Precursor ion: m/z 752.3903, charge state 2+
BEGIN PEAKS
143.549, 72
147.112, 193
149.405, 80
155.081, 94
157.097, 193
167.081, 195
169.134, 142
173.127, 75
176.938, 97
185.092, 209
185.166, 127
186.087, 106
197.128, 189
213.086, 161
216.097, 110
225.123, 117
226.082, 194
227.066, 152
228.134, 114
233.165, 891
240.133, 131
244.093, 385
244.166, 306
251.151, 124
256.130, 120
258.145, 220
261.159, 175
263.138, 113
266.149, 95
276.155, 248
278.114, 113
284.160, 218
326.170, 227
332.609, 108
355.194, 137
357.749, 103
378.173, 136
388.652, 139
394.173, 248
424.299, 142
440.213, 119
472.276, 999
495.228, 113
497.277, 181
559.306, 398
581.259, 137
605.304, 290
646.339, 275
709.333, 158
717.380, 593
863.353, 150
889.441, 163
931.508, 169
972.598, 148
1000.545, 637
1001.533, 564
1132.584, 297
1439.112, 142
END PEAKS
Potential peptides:
#1 FLQDPSVASSPVEK, confident, 99%
Mods: none | Formula: C67H106N16O23 | Calculated mass: 1502.7617 Da | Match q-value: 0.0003 | From protein: Peroxisomal membrane protein PEX14 (MMYC01_200009, A0A150ASF5) | Protein's organism: Madurella mycetomatis | Measured neutral mass: 1502.766 Da | Residues whose order the peaks leave open: F1-L2, Q3-V7, P11-V12
Annotated peaks: {"y1": 147.112, "a2": 233.165, "y2-H2O": 258.145, "b2": 261.159, "int(PSV-H2O)": 266.149, "y2": 276.155, "int(PSV)": 284.160, "int(PVE)": 326.170, "int(PSVA)": 355.194, "y4": 472.276, "y5": 559.306, "y6": 646.339, "y7": 717.380}

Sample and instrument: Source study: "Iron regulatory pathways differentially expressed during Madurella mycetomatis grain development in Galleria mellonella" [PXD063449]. This one is from Madurella mycetomatis. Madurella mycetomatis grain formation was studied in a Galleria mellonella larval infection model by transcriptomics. Conditions of this sample: strain: MM55; material: mycelia; treatment: iron limitation; time: 7 days; medium: iron-deplete yeast nitrogen base with glucose and glutamine, pH 6.5; extract: SDS lysate, FASP tryptic digest. The digesting enzyme was trypsin. Acquisition: HCD on Q Exactive.